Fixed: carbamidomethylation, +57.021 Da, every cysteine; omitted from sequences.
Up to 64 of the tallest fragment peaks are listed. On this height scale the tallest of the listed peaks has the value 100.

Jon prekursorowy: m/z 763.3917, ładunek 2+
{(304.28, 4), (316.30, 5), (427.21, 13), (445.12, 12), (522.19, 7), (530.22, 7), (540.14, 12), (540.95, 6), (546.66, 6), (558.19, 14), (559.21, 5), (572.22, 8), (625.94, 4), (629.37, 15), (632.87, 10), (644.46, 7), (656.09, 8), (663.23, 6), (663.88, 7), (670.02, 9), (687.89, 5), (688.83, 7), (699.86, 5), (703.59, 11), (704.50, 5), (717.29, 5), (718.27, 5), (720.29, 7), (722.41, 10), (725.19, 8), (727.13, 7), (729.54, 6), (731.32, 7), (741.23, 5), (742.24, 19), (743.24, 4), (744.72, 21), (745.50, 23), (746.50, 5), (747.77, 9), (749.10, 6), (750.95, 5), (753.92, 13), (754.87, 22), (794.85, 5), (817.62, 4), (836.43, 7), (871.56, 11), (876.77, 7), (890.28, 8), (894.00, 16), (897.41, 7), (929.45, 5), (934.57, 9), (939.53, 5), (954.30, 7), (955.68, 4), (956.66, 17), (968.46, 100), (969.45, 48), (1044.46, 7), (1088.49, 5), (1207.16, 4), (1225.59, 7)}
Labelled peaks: 968.46 y10, 969.45 y10 iso1, 742.24 y8, 629.37 y7, 558.19 b5, 427.21 b4-H2O or y9-H2O(2+), 445.12 b4, 540.14 b5-H2O, 871.56 y9, 572.22 y6, 954.30 b9, 1225.59 b12, 530.22 a5, 897.41 b8, 663.23 y13(2+), 559.21 b5 iso1, 743.24 y8 iso1
Rank 1: SIDEIPELGPSSPGK, probability 0.99
Modified residues: none
Elemental formula: C66H108N16O25
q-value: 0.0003
Species: Ceratopteris richardii
Residues whose order the peaks leave open: S1-I2, D3-E4, P10-S12, P13-K15

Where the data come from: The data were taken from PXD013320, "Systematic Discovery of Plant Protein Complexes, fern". Sample species: Ceratopteris richardii. Frozen fronds powdered, extracted in Tris/NaCl/NP40 buffer, fractionated by SEC (BioSep SEC-s4000), SP3 bead digestion with trypsin, C18 desalting, Orbitrap Fusion data-dependent CID, 75 min gradient. Conditions of this sample: run type: fraction series; material: frond extract; extract: native extract, size exclusion chromatography. The enzyme used for digestion was trypsin. Spectra from Orbitrap Fusion. Fragment masses are of low resolution, good to about 0.5 m/z.